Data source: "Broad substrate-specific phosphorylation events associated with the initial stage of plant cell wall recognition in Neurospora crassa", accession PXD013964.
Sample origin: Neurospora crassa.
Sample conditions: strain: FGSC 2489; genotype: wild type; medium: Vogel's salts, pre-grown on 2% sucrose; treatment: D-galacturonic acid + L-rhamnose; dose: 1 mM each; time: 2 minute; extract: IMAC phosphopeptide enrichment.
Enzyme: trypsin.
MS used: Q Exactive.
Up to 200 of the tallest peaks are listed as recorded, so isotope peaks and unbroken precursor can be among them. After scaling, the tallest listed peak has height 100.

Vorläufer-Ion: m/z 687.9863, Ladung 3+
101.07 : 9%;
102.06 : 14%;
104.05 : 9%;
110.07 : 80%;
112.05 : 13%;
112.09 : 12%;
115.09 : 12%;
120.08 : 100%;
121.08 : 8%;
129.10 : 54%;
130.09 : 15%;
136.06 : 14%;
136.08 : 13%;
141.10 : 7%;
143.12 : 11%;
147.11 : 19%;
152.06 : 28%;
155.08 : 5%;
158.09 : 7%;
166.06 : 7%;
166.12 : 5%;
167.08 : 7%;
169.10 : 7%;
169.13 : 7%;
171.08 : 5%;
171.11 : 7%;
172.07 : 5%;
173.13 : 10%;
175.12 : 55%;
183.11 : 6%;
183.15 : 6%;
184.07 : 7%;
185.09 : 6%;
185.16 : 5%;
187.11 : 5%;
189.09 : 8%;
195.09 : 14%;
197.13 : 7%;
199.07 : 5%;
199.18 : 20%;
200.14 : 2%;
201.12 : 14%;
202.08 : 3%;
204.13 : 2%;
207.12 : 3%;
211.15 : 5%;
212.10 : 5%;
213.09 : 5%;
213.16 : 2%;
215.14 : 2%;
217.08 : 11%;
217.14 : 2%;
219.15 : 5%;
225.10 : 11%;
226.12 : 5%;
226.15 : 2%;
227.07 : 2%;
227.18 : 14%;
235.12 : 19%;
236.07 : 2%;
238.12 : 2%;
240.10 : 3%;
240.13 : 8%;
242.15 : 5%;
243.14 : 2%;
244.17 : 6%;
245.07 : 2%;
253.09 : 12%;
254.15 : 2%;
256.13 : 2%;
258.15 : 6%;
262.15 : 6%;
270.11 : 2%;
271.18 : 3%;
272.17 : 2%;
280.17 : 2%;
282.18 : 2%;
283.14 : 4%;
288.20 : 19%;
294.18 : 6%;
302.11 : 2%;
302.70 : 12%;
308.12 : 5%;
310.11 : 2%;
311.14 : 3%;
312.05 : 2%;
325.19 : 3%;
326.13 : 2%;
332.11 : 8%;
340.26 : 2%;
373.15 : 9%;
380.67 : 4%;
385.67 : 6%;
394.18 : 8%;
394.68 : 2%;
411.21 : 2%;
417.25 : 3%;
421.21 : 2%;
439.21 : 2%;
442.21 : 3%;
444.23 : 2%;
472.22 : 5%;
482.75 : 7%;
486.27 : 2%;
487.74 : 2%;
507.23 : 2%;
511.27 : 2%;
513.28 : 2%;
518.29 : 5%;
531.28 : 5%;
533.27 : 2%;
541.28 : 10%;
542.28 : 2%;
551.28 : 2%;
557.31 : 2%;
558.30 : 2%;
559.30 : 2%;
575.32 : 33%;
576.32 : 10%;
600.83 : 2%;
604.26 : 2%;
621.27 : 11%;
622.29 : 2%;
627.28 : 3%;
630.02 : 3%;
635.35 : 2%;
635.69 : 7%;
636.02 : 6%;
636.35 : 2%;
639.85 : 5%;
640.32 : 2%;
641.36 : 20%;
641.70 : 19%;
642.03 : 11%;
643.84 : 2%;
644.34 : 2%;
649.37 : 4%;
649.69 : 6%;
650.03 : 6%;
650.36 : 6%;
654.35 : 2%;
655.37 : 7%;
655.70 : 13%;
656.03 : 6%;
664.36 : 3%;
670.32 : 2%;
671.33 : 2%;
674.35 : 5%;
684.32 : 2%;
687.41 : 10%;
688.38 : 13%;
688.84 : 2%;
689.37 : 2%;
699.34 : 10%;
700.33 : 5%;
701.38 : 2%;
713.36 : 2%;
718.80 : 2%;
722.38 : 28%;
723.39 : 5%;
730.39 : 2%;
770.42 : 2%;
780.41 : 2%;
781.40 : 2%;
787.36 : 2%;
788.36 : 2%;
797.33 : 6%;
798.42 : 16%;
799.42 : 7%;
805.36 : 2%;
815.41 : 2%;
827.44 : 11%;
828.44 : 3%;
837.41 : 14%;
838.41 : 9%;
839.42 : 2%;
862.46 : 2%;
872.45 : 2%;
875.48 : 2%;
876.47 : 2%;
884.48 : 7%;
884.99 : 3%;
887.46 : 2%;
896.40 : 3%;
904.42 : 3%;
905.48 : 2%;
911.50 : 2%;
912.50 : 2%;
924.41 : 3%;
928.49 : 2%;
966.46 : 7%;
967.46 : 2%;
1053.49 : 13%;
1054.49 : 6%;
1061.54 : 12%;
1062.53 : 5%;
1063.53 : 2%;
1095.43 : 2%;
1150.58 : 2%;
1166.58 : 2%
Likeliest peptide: KEPS[Phospho]FGAVLSEDFGTEIR
Certainty: near certain, 99%
Precursor error: -4.1 ppm
Share of listed intensity explained: 31%
Protein match: Sulfite reductase [NADPH] subunit beta (cys-4, Q7S8U6)
Protein positions: 759-776
Neutral mass: 2060.937 Da
Order taken from the database: K1-E2, P3-A7
Ion assignments: 102.06 [imm. E]; 112.09 [imm. R-NH3]; 120.08 [imm. F]; 121.08 [imm. F iso1]; 158.09 [y1-NH3]; 169.10 [b3-H2O++]; 175.12 [y1]; 240.13 [b2-H2O]; 253.09 [b4-NH3++]; 258.15 [b2]; 271.18 [y2-NH3]; 288.20 [y2]; 326.13 [b5-H2O++]; 332.11 [internal SED]; 417.25 [y3]; 518.29 [y4]; 557.31 [y5-H2O]; 558.30 [y5-NH3]; 575.32 [y5]; 576.32 [y5 iso1]; 699.34 [b7-H3PO4]; 722.38 [y6]; 723.39 [y6 iso1]; 797.33 [b7]; 798.42 [b8-H3PO4]; 799.42 [b8-H3PO4 iso1]; 837.41 [y7]; 838.41 [y7 iso1]; 839.42 [y7 iso2]; 896.40 [b8]; 911.50 [b9-H3PO4]; 912.50 [b9-H3PO4 iso1]; 966.46 [y8]; 967.46 [y8 iso1]; 1053.49 [y9]; 1054.49 [y9 iso1]; 1166.58 [y10]